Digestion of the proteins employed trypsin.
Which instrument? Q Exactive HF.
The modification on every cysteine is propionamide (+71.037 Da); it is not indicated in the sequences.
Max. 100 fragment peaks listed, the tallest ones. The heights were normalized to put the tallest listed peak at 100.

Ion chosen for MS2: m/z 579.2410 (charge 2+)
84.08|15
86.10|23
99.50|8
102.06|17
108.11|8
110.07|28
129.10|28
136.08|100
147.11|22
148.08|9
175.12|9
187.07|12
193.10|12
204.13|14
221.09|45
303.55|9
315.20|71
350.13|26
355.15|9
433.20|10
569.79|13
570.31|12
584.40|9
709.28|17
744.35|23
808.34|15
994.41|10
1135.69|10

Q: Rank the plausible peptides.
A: YGEVEM[+15.9949]NDGK (prob. 0.99)

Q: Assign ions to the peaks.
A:
y1: 147.11
y2: 204.13
y4: 433.20
y6: 709.28
y6++: 355.15
y7: 808.34
y9: 994.41
b2: 221.09
b3: 350.13
y1-H2O: 129.10
y7-CH4SO: 744.35
a2: 193.10
internal GE: 187.07
immonium K-NH3: 84.08
immonium E: 102.06
immonium Y: 136.08

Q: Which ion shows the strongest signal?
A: m/z 136.08 is labelled immonium Y, which refers to the immonium ion of tyrosine.